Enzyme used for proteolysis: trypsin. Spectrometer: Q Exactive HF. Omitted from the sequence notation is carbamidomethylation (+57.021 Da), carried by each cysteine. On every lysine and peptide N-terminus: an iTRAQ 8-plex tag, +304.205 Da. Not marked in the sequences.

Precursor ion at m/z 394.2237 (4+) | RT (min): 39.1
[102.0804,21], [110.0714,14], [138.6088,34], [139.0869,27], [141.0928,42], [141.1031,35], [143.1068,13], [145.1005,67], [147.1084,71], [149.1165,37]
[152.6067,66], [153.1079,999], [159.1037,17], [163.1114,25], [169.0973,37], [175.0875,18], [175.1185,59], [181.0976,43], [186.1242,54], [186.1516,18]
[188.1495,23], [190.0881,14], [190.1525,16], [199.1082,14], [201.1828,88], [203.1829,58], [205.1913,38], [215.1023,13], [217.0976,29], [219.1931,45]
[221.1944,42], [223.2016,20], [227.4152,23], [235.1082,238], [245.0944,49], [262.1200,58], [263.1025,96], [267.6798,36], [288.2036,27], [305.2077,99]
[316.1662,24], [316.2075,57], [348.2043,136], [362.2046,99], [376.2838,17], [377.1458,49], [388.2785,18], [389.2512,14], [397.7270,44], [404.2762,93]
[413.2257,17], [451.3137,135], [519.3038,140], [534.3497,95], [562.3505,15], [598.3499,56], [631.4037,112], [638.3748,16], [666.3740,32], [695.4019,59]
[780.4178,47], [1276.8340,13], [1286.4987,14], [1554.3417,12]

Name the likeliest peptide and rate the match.
VDFNVPM(+15.99)K (99%)

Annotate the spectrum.
451.3137 is y1; 598.3499 is y2; 695.4019 is y3; 348.2043 is y3^2; 404.2762 is b1; 519.3038 is b2; 666.3740 is b3; 780.4178 is b4; 534.3497 is y2-CH4SO; 631.4037 is y3-CH4SO; 316.2075 is y3-CH4SO^2; 376.2838 is a1; 638.3748 is a3

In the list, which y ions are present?
y1, y2 and y3.

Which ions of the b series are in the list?
b1, b2, b3 and b4.

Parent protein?
Phosphoglycerate kinase (PGK1, A0A452E122), residues 30 to 37; the same sequence is also encoded elsewhere (other genes: 1).